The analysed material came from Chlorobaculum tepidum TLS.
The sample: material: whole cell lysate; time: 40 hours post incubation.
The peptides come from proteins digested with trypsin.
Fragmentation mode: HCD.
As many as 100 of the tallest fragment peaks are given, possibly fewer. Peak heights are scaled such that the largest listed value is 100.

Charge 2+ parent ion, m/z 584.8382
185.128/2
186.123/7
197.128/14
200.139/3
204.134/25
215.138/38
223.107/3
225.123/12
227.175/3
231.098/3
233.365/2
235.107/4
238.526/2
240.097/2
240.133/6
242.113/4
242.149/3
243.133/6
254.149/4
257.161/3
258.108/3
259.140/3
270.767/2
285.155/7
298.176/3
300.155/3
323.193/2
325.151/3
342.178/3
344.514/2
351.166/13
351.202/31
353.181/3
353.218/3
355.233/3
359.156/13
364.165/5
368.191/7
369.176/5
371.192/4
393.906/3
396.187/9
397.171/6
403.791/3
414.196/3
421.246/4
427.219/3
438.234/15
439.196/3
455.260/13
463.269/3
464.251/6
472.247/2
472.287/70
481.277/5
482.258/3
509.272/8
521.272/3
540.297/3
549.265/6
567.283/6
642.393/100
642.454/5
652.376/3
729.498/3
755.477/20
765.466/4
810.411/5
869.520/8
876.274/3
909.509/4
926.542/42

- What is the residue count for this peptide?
  The peptide is 11 residues long.

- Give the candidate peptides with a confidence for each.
  1) ELGNIGIPVTR, probability 0.99

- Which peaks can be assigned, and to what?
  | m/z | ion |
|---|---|
| 197.13 | int(PV) |
| 215.14 | a2 |
| 225.12 | b2-H2O |
| 243.13 | b2 |
| 259.14 | y2-NH3 |
| 285.16 | int(LGN) |
| 298.18 | int(PVT) |
| 300.16 | b3 |
| 342.18 | int(GNIG) |
| 396.19 | b4-H2O |
| 397.17 | b4-NH3 |
| 414.20 | b4 |
| 455.26 | y4-NH3 |
| 472.29 | y4 |
| 509.27 | b5-H2O |
| 642.39 | y6 |
| 755.48 | y7 |
| 869.52 | y8 |
| 909.51 | y9-NH3 |
| 926.54 | y9 |